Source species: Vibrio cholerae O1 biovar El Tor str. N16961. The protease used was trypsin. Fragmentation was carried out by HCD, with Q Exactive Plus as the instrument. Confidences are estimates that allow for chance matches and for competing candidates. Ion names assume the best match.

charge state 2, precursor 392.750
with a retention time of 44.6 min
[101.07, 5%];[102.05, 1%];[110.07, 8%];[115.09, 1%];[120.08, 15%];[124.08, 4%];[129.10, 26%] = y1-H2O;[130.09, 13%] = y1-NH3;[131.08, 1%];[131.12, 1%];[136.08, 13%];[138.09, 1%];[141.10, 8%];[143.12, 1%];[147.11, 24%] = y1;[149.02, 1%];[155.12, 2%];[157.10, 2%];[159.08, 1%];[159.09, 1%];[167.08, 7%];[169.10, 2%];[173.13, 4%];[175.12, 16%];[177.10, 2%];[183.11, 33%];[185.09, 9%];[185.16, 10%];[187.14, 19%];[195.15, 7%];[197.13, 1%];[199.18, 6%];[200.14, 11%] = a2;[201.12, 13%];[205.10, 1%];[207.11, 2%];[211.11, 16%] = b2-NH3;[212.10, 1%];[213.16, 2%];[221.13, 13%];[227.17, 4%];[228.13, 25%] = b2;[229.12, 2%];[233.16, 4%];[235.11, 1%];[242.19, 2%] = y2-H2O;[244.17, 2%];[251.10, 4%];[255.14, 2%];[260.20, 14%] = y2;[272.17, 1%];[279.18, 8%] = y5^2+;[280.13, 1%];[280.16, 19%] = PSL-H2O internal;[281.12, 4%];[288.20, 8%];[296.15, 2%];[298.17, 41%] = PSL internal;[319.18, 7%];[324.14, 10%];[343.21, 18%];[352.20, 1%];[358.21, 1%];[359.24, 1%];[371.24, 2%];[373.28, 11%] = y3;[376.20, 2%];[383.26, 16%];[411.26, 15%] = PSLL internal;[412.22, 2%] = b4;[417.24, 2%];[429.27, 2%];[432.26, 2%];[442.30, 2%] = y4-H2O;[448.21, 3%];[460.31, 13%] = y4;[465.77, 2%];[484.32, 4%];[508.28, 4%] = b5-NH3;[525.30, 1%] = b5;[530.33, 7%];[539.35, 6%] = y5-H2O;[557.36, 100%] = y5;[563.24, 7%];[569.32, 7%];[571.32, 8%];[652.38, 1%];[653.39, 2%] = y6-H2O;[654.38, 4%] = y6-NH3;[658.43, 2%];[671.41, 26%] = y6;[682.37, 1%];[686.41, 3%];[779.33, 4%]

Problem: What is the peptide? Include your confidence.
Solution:
  INPSLLK: 0.99